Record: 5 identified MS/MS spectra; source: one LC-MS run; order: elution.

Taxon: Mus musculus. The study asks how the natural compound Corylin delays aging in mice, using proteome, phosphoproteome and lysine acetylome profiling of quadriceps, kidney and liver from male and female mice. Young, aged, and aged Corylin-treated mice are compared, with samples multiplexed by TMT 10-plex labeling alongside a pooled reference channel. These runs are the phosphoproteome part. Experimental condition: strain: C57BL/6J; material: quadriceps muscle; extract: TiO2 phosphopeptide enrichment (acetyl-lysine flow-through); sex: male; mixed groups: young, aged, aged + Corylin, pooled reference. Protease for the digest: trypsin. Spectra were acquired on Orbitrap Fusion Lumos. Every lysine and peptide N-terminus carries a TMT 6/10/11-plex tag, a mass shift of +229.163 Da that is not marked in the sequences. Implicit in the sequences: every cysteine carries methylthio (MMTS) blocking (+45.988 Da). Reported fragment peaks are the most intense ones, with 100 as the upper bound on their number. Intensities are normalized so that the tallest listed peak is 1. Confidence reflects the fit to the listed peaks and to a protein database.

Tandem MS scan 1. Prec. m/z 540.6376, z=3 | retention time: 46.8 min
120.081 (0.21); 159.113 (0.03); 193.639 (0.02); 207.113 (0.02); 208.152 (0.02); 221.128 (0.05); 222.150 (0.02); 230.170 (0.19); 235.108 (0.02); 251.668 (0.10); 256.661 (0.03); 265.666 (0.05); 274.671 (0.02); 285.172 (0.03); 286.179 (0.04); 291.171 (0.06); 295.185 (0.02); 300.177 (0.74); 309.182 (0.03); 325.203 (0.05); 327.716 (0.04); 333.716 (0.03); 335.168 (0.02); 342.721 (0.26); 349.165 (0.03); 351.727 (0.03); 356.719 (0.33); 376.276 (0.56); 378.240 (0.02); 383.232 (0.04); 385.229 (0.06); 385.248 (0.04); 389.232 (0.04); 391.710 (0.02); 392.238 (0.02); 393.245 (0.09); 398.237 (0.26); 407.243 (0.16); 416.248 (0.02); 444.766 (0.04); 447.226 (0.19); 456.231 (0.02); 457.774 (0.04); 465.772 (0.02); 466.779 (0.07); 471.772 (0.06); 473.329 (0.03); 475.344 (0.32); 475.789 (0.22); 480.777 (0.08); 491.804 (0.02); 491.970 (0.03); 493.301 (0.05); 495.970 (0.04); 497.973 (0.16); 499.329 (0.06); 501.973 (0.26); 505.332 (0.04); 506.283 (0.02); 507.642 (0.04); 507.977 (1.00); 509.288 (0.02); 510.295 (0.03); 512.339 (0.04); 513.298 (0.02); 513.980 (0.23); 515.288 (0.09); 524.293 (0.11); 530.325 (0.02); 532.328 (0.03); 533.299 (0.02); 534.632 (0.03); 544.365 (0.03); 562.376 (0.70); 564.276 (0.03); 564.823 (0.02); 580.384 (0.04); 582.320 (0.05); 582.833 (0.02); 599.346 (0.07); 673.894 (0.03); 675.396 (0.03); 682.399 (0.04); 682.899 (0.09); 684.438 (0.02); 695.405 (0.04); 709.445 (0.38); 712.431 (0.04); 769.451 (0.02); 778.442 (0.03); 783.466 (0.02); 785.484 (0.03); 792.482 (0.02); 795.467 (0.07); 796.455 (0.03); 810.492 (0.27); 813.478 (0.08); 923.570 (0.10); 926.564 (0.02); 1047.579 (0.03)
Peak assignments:
* 376.276 = y1 +K
* 475.344 = y2 +V
* 562.376 = y3 +S
* 709.445 = y4 +F
* 810.492 = y5 +T
* 923.570 = y6 +I
* 193.639 = b1++ +R
* 222.150 = b2++ +G
* 530.325 = b3 +S
* 265.666 = b3++
* 349.165 = b4++ +S[Phospho]
* 456.231 = b6++ +IT
* 544.365 = y3-H2O
* 792.482 = y5-H2O
* 513.298 = b3-NH3
* 256.661 = b3-H2O++
* 599.346 = b4-H3PO4
* 300.177 = b4-H3PO4++
* 712.431 = b5-H3PO4
* 356.719 = b5-H3PO4++
* 813.478 = b6-H3PO4
* 407.243 = b6-H3PO4++
* 447.226 = b6-H2O++
* 480.777 = b7-H3PO4++
* 1047.579 = b8-H3PO4
* 524.293 = b8-H3PO4++
* 564.276 = b8-H2O++
* 507.977 = precursor-H3PO4+++
* 534.632 = precursor-H2O+++
* 207.113 = int FS-CO
* 235.108 = int FS
* 120.081 = imm(F)
* 230.170 = intact tag
Top candidate: RGSS[Phospho]ITFSVK
How sure: 99%
PTMs: phosphorylation on S4
Error: +3.7 ppm
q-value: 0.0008

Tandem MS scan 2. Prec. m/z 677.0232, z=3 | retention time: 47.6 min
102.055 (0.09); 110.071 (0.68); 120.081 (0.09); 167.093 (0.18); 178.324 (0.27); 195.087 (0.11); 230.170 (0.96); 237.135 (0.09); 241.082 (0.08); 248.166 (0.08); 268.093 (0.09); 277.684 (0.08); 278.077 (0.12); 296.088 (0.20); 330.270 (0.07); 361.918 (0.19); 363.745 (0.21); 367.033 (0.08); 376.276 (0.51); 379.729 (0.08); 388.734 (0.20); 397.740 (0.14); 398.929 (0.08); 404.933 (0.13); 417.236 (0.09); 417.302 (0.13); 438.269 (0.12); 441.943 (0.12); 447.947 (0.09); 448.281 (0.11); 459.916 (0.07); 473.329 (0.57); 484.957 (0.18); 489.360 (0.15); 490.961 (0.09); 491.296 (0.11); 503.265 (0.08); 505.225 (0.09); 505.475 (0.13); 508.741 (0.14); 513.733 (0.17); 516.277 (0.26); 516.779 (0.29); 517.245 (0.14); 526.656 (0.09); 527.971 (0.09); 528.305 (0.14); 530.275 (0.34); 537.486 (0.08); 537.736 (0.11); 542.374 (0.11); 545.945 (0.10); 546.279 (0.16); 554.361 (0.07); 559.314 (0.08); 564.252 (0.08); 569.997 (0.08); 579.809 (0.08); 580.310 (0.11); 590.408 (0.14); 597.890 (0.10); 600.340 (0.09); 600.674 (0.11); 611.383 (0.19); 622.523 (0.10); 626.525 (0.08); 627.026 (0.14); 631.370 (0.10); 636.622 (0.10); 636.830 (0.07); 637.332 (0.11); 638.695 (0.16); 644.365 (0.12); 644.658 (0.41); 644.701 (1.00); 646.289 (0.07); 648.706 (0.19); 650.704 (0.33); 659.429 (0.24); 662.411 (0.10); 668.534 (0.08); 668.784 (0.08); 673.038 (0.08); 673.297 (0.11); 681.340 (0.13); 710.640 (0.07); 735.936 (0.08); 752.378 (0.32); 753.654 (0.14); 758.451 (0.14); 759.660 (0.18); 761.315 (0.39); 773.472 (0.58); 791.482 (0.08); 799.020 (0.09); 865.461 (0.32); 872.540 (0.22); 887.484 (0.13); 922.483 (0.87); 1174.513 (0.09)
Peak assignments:
* 376.276 = y1 +K
* 489.360 = y2 +I
* 590.408 = y3 +T
* 546.279 = y13+++
* 681.340 = b4
* 752.378 = b5 +A
* 865.461 = b6 +L
* 922.483 = b7 +G
* 530.275 = b8++ +H
* 579.809 = b9++ +V
* 636.830 = b10++ +N
* 659.429 = y4-H3PO4
* 773.472 = y5-H3PO4
* 872.540 = y6-H3PO4
* 644.365 = precursor-H3PO4+++
* 110.071 = imm(H)
* 230.170 = intact tag
* 580.310 = b9++ 13C
* 637.332 = b10++ 13C
Top candidate: YSNSALGHVNS[Phospho]TIK
How sure: 98%
PTMs: phosphorylation on S11
Error: +1.5 ppm
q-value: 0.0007

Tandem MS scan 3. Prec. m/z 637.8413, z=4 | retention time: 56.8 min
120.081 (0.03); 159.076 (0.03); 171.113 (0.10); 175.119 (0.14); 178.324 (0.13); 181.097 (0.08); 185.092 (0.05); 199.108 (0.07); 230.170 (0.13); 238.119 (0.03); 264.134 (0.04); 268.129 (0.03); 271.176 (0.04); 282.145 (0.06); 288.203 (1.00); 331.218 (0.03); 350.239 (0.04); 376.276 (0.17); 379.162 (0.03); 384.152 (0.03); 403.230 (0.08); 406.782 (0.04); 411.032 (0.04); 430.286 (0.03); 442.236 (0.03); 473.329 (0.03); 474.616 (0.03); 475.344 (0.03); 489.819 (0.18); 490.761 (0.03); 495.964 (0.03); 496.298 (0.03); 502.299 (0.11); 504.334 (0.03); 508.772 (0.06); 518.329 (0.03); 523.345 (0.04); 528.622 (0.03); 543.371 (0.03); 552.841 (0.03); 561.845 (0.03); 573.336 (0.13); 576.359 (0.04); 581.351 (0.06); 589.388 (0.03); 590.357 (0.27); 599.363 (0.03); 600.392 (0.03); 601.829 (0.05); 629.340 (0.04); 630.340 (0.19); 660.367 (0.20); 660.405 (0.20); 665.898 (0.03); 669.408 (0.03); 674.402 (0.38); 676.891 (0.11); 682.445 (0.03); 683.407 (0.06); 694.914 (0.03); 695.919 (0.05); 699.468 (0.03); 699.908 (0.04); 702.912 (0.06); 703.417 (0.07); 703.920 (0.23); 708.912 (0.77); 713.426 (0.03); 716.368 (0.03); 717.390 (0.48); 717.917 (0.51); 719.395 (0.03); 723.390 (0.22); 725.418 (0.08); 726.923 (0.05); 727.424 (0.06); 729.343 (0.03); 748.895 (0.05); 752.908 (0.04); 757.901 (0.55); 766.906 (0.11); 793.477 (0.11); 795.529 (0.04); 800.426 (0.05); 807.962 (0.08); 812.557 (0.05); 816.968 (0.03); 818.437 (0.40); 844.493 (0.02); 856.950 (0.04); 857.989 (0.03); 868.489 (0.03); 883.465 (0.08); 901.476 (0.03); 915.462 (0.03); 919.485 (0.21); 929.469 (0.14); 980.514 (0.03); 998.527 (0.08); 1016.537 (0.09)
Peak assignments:
* 175.119 = y1 +R
* 288.203 = y2 +I
* 403.230 = y3 +D
* 502.299 = y4 +V
* 573.336 = y5 +A
* 660.367 = y6 +S
* 717.390 = y7 +G
* 818.437 = y8 +T
* 919.485 = y9 +T
* 1016.537 = y10 +P
* 508.772 = y10++
* 331.218 = b1 +T
* 430.286 = b2 +V
* 543.371 = b3 +I
* 699.468 = b4 +R
* 350.239 = b4++
* 812.557 = b5 +L
* 406.782 = b5++
* 723.390 = b12++
* 766.906 = b13++ +S
* 271.176 = y2-NH3
* 800.426 = y8-H2O
* 901.476 = y9-H2O
* 998.527 = y10-H2O
* 682.445 = b4-NH3
* 795.529 = b5-NH3
* 489.819 = b7-H3PO4++
* 518.329 = b8-H3PO4++
* 561.845 = b9-H3PO4++
* 601.829 = b9-H2O++
* 590.357 = b10-H3PO4++
* 630.340 = b10-H2O++
* 674.402 = b12-H3PO4++
* 717.917 = b13-H3PO4++
* 757.901 = b13-H2O++
* 816.968 = b15-H3PO4++
* 856.950 = b15-H2O++
* 159.076 = int AS
* 171.113 = int AV
* 181.097 = int PT-H2O
* 185.092 = int SP
* 199.108 = int PT
* 230.170 = intact tag
Top candidate: TVIRLPS[Phospho]GSGPASPTTGSAVDIR
How sure: 95%
PTMs: phosphorylation on S7
Error: +3.9 ppm

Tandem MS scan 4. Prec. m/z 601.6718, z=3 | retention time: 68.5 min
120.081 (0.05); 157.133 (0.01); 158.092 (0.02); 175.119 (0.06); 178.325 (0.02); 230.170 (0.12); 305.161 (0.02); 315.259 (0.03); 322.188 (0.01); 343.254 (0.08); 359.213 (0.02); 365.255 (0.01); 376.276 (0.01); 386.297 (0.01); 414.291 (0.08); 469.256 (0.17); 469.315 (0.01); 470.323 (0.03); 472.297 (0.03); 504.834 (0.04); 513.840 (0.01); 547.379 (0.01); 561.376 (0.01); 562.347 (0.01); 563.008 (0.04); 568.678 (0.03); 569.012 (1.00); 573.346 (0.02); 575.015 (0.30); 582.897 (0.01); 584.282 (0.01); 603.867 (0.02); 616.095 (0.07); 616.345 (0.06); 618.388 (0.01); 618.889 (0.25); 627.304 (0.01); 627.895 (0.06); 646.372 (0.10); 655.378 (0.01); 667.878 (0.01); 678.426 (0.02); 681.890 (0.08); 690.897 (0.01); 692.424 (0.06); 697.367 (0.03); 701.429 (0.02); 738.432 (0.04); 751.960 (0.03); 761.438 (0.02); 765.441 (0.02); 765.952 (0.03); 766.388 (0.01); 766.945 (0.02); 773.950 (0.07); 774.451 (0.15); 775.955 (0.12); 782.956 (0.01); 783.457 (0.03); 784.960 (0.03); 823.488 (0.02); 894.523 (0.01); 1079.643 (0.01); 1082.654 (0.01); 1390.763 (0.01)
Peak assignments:
* 175.119 = y1 +R
* 322.188 = y2 +F
* 469.256 = y3 +F
* 584.282 = y4 +D
* 697.367 = y5 +L
* 343.254 = b1 +L
* 414.291 = b2 +A
* 470.323 = b5++ +PAK
* 667.878 = b8++ +S[Phospho]LD
* 158.092 = y1-NH3
* 305.161 = y2-NH3
* 766.388 = y6-H3PO4
* 646.372 = y9-H3PO4++
* 681.890 = y10-H3PO4++
* 504.834 = b6-H3PO4++
* 561.376 = b7-H3PO4++
* 618.889 = b8-H3PO4++
* 692.424 = b9-H3PO4++
* 765.952 = b10-H3PO4++
* 315.259 = a1
* 386.297 = a2
* 569.012 = precursor-H3PO4+++
* 120.081 = imm(F)
* 230.170 = intact tag
Top candidate: LAPAKS[Phospho]LDFFR
How sure: 99%
PTMs: phosphorylation on S6
Error: +2.1 ppm
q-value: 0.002

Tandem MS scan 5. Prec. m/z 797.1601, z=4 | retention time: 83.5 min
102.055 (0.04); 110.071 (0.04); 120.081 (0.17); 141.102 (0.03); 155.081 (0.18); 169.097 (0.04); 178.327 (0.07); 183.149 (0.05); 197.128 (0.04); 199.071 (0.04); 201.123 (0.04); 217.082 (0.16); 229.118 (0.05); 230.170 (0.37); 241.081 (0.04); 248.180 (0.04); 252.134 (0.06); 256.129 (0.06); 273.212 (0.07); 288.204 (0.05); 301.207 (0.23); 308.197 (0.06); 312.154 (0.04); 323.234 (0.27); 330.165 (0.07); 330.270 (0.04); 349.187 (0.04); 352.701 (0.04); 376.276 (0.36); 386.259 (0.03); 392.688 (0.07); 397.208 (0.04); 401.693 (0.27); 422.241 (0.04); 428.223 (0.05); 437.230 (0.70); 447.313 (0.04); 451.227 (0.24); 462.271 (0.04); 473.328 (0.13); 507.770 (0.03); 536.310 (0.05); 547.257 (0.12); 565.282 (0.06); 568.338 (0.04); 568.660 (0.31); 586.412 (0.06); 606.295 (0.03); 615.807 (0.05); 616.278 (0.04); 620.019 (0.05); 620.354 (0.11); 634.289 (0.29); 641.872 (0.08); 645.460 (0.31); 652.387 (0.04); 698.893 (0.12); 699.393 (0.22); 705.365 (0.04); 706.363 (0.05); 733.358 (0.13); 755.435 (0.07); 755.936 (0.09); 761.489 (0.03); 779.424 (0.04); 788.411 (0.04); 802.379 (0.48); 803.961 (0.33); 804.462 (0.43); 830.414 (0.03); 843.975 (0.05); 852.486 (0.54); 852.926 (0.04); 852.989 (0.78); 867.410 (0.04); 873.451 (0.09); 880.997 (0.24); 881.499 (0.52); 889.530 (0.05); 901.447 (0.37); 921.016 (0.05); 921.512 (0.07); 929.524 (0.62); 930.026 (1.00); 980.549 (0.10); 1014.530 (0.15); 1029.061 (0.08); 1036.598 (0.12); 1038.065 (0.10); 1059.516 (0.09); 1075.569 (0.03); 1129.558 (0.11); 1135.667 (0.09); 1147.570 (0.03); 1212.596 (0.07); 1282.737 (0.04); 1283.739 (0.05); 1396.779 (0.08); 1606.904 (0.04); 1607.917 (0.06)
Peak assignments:
* 376.276 = y1 +K
* 645.460 = y3 +IR
* 323.234 = y3++
* 889.530 = y5 +ED
* 1036.598 = y6 +F
* 1135.667 = y7 +V
* 568.338 = y7++
* 1282.737 = y8 +F
* 641.872 = y8++
* 1396.779 = y9 +N
* 698.893 = y9++
* 755.435 = y10++ +I
* 1606.904 = y11 +P
* 803.961 = y11++
* 536.310 = y11+++
* 852.486 = y12++ +P
* 568.660 = y12+++
* 880.997 = y13++ +G
* 929.524 = y14++ +P
* 620.019 = y14+++
* 301.207 = b1 +A
* 547.257 = b3 +PC
* 634.289 = b4 +S
* 733.358 = b5 +V
* 843.975 = y12-NH3++
* 921.016 = y14-NH3++
* 616.278 = b4-H2O
* 802.379 = b6-H3PO4
* 901.447 = b7-H3PO4
* 1014.530 = b8-H3PO4
* 1129.558 = b9-H3PO4
* 273.212 = a1
* 606.295 = a4
* 705.365 = a5
* 155.081 = int PG
* 199.071 = int DT-H2O
* 201.123 = int LD-CO
* 217.082 = int DT
* 229.118 = int LD
* 252.134 = int PGP
* 256.129 = int TPG
* 308.197 = int PPI
* 312.154 = int LDT-H2O
* 330.165 = int LDT
* 349.187 = int PGPP
* 422.241 = int PPIN
* 462.271 = int PGPPI
* 102.055 = imm(E)
* 120.081 = imm(F)
* 230.170 = intact tag
* 620.354 = y14+++ 13C
* 755.936 = y10++ 13C
* 804.462 = y11++ 13C
* 852.989 = y12++ 13C
* 921.512 = y14-NH3++ 13C
* 930.026 = y14++ 13C
* 1283.739 = y8 13C
* 1607.917 = y11 13C
Top candidate: APCSVS[Phospho]VLDTPGPPINFVFEDIRK
How sure: 99%
PTMs: phosphorylation on S6
Error: +0.2 ppm
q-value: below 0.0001